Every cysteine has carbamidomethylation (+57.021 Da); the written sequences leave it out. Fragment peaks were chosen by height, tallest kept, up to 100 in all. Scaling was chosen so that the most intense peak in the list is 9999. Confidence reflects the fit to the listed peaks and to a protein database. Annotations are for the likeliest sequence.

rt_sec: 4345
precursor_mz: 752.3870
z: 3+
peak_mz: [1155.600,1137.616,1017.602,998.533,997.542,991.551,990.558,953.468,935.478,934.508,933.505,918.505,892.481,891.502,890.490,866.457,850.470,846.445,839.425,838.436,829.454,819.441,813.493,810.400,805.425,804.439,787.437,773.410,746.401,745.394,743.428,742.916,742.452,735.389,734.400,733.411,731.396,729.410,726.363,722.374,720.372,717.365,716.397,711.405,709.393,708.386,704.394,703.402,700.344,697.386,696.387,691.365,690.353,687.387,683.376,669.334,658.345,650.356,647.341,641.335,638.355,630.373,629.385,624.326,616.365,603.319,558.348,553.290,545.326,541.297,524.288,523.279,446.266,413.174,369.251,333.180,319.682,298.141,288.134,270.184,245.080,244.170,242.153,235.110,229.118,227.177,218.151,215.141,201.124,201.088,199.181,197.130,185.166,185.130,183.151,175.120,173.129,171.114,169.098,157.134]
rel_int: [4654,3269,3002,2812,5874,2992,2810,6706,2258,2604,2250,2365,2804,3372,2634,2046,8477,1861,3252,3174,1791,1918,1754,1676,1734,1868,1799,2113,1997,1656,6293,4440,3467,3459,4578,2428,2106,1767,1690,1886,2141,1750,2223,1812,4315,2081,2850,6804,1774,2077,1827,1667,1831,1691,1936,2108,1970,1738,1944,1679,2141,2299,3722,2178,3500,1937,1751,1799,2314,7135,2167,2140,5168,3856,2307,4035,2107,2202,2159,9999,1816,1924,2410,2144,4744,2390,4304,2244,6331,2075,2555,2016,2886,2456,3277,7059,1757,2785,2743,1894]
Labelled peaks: y2 +AK (218.151); y3 +D (333.180); y4 +I (446.266); y5 +V (545.326); y6 +A (616.365); y7 +S (703.402); y8 +F (850.470); y9 +F (997.542); y11 +GT (1155.600); b2 +[Formyl]-IK (270.184); b3 +V (369.251); b3 2+ (185.130); b5 +GD (541.297); b6 +P (638.355); b6 2+ (319.682); b7 +A (709.393); b8 +E (838.436); b9 +D (953.468); y2-NH3 (201.124); y11-H2O (1137.616); y13-H2O 2+ (700.344); PAE internal (298.141)
Proposed sequence: [Formyl]-IKVGDPAEDFGTFFSAVIDAK, 80%; or IK[Formyl]VGDPAEDFGTFFSAVIDAK, 5%
Organism: Homo sapiens | Neutral mass: 2254.139 Da

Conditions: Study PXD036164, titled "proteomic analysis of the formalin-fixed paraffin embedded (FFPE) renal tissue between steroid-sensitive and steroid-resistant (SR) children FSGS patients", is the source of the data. Source species: Homo sapiens. Recorded for this sample: material: kidney biopsy, formalin-fixed paraffin-embedded; clinical group: focal segmental glomerulosclerosis (children). Protein cleavage by trypsin. Instrument and fragmentation method: Q Exactive HF, HCD.